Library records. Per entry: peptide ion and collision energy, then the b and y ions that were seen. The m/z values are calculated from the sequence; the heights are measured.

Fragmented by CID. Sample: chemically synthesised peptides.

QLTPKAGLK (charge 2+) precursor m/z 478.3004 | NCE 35
* 147.113=101 y1
* 242.150=65 b2
* 260.197=686 y2
* 307.205=238 y6++
* 317.218=63 y3
* 320.195=10 b6++
* 343.198=89 b3
* 348.706=50 b7++
* 357.729=194 y7++
* 388.255=99 y4
* 405.248=201 b8++
* 414.271=378 y8++
* 440.250=28 b4
* 516.350=54 y5
* 568.345=46 b5
* 613.403=999 y6
* 639.382=39 b6
* 696.404=846 b7
* 714.451=167 y7
* 809.488=226 b8
* 827.535=161 y8

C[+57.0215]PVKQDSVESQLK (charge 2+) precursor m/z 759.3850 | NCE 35
* 258.091=63 b2
* 260.197=89 y2
* 352.203=12 y6++
* 357.159=794 b3
* 388.255=47 y3
* 408.189=24 b7++
* 453.232=12 y8++
* 457.724=25 b8++
* 475.287=579 y4
* 485.254=241 b4
* 517.262=43 y9++
* 522.245=67 b9++
* 565.761=67 b10++
* 581.309=309 y10++
* 604.330=295 y5
* 613.313=209 b5
* 629.790=251 b11++
* 630.843=513 y11++
* 679.370=215 y12++
* 686.332=250 b12++
* 703.398=132 y6
* 728.340=962 b6
* 790.430=655 y7
* 815.372=68 b7
* 905.457=734 y8
* 914.440=183 b8
* 1033.516=999 y9
* 1043.483=365 b9
* 1130.515=101 b10
* 1161.611=789 y10
* 1258.573=169 b11
* 1260.679=149 y11
* 1357.732=9 y12
* 1371.657=158 b12

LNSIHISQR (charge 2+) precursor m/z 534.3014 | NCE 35
* 175.119=33 y1
* 228.134=115 b2
* 252.150=7 y4++
* 283.158=1 b5++
* 303.178=42 y2
* 315.166=168 b3
* 320.680=243 y5++
* 377.222=60 y6++
* 383.216=63 b7++
* 390.210=502 y3
* 420.738=476 y7++
* 428.250=27 b4
* 447.246=15 b8++
* 477.759=344 y8++
* 503.294=444 y4
* 565.309=178 b5
* 640.353=999 y5
* 678.393=295 b6
* 753.437=188 y6
* 765.425=29 b7
* 840.469=322 y7
* 893.484=38 b8
* 954.512=18 y8

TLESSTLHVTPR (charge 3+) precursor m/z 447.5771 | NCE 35
* 175.119=1 y1
* 187.113=142 y3++
* 215.139=94 b2
* 272.172=1 y2
* 305.177=4 y5++
* 344.182=14 b3
* 361.719=2 y6++
* 373.219=5 y3
* 412.243=5 y7++
* 431.214=2 b4
* 455.759=11 y8++
* 472.288=5 y4
* 484.756=1 b9++
* 499.275=62 y9++
* 518.246=1 b5
* 535.280=1 b10++
* 563.796=999 y10++
* 583.806=1 b11++
* 609.347=4 y5
* 620.338=34 y11++
* 722.431=1 y6
* 732.377=1 b7
* 823.478=1 y7
* 968.505=1 b9

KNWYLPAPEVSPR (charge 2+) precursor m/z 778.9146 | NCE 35
* 243.145=10 b2
* 272.172=5 y2
* 342.687=1 y6++
* 359.204=11 y3
* 378.206=1 y7++
* 426.732=3 y8++
* 429.224=20 b3
* 437.235=1 b7++
* 458.272=41 y4
* 483.274=1 y9++
* 550.282=2 b9++
* 587.315=3 y5
* 592.288=34 b4
* 599.816=1 b10++
* 643.332=6 b11++
* 657.846=3 y11++
* 684.367=75 y6
* 691.859=1 b12++
* 705.372=291 b5
* 714.867=10 y12++
* 755.405=27 y7
* 802.425=8 b6
* 852.457=999 y8
* 873.462=37 b7
* 965.541=183 y9
* 970.515=2 b8
* 1099.557=34 b9
* 1128.605=120 y10
* 1198.625=13 b10
* 1285.658=9 b11
* 1314.684=79 y11
* 1382.710=1 b12
* 1428.727=49 y12

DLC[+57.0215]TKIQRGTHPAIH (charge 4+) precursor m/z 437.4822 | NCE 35
* 135.084=1 y2++
* 156.077=245 y1
* 170.603=4 y3++
* 192.108=1 y5+++
* 219.129=725 y4++
* 229.118=124 b2
* 269.161=102 y2
* 287.658=9 y5++
* 296.831=5 y8+++
* 309.649=6 b5++
* 338.182=9 y6++
* 339.183=7 b8+++
* 339.518=7 y9+++
* 340.198=136 y3
* 366.191=26 b6++
* 366.693=26 y7++
* 389.149=64 b3
* 430.221=2 b7++
* 437.251=9 y4
* 437.559=9 b11+++
* 490.197=17 b4
* 493.589=100 b13+++
* 506.937=29 y13+++
* 531.284=31 b14+++
* 544.631=56 y14+++
* 565.315=89 y10++
* 574.310=15 y5
* 587.306=29 b10++
* 618.292=10 b5
* 629.362=65 y11++
* 655.835=999 b11++
* 675.357=9 y6
* 679.886=11 y12++
* 704.362=3 b12++
* 731.376=12 b6
* 732.379=8 y7
* 739.880=21 b13++
* 759.902=4 y13++
* 796.422=1 b14++
* 816.444=1 y14++
* 859.434=1 b7
* 888.480=1 y8
* 1015.535=1 b8
* 1016.538=1 y9
* 1072.557=1 b9
* 1129.623=1 y10
* 1173.604=2 b10
* 1310.663=1 b11

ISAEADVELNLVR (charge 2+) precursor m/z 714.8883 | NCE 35
* 201.123=10 b2
* 272.160=41 b3
* 274.187=163 y2
* 372.224=3 y6++
* 387.271=175 y3
* 401.203=99 b4
* 421.758=4 y7++
* 472.240=108 b5
* 479.272=2 y8++
* 501.314=497 y4
* 514.790=9 y9++
* 579.312=34 y10++
* 587.267=153 b6
* 614.398=629 y5
* 614.830=629 y11++
* 658.346=122 y12++
* 686.336=312 b7
* 743.441=999 y6
* 815.378=205 b8
* 842.509=429 y7
* 928.462=206 b9
* 957.536=808 y8
* 1028.573=579 y9
* 1042.505=113 b10
* 1155.589=218 b11
* 1157.616=198 y10
* 1228.653=145 y11
* 1254.658=181 b12
* 1315.685=44 y12

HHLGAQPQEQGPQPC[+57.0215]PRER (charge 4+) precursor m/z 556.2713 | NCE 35
* 175.119=8 y1
* 194.608=1 b3++
* 215.447=2 b6+++
* 223.119=8 b4++
* 239.787=6 y5+++
* 258.638=19 b5++
* 272.138=9 y6+++
* 275.125=17 b2
* 279.161=7 y4++
* 290.484=5 b8+++
* 304.162=6 y2
* 314.824=7 y7+++
* 322.667=199 b6++
* 333.498=6 b9+++
* 347.175=7 y8+++
* 359.177=9 y5++
* 366.182=6 y9+++
* 371.193=20 b7++
* 376.184=7 b10+++
* 388.209=14 b3
* 407.703=27 y6++
* 408.868=28 y10+++
* 435.222=109 b8++
* 445.231=21 b4
* 451.882=18 y11+++
* 460.263=6 y3
* 470.229=32 b13+++
* 471.732=33 y7++
* 494.569=40 y12+++
* 499.744=118 b9++
* 502.580=62 b14+++
* 516.268=80 b5
* 520.259=287 y8++
* 526.920=999 y13+++
* 555.923=1 b15+++
* 557.315=5 y4
* 563.773=25 b10++
* 569.606=9 y14+++
* 588.274=18 b16+++
* 592.284=84 b11++
* 612.799=188 y10++
* 640.308=23 b17+++
* 640.810=12 b12++
* 644.326=342 b6
* 649.987=18 y17+++
* 677.320=233 y11++
* 683.322=25 b18+++
* 704.839=29 b13++
* 717.346=100 y5
* 741.349=55 y12++
* 741.379=55 b7
* 753.366=19 b14++
* 789.876=406 y13++
* 814.399=5 y6
* 833.381=2 b15++
* 853.905=12 y14++
* 869.438=17 b8
* 881.908=2 b16++
* 889.424=1 y15++
* 942.457=2 y7
* 974.476=1 y17++
* 998.480=7 b9
* 1024.479=1 b18++
* 1039.510=1 y8
* 1043.006=1 y18++
* 1096.532=1 y9

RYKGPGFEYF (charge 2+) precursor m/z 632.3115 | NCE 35
* 320.172=95 b2
* 329.150=123 y2
* 330.185=17 b6++
* 403.719=71 b7++
* 448.267=264 b3
* 458.192=24 y3
* 468.240=314 b8++
* 505.288=110 b4
* 549.772=999 b9++
* 554.261=2 y9++
* 602.341=46 b5
* 605.261=18 y4
* 659.362=57 b6
* 662.282=3 y5
* 759.335=88 y6
* 806.431=202 b7
* 816.356=149 y7
* 935.473=297 b8
* 944.451=34 y8
* 1098.537=30 b9
* 1107.515=21 y9